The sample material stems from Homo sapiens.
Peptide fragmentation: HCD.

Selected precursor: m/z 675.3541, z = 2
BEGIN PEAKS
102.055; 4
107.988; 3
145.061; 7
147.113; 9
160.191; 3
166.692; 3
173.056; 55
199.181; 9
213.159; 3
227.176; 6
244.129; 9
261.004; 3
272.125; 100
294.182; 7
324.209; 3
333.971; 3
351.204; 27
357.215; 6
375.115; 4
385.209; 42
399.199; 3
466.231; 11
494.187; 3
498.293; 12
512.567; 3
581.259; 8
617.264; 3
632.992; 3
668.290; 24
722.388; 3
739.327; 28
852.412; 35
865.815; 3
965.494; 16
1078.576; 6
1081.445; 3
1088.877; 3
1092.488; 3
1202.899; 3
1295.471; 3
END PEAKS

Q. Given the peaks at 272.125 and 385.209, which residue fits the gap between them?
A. A difference of 113.084 is observed; it matches leucine or isoleucine (L/I), residue mass 113.084.

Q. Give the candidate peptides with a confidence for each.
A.
1. (+43.01)-EVLIIASDDGFK: 0.99

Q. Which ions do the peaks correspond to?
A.
m/z 272.125: b2
m/z 173.056: b1
m/z 385.209: b3
m/z 852.412: y8
m/z 739.327: y7
m/z 351.204: y3
m/z 668.290: y6
m/z 965.494: y9
m/z 498.293: b4
m/z 466.231: y4
m/z 199.181: int. LI-CO
m/z 244.129: a2
m/z 147.113: y1
m/z 581.259: y5
m/z 145.061: a1
m/z 294.182: y2
m/z 1078.576: y10
m/z 227.176: int. LI
m/z 357.215: a3
m/z 102.055: imm(E)
m/z 375.115: int. SDDG
m/z 213.159: int. VL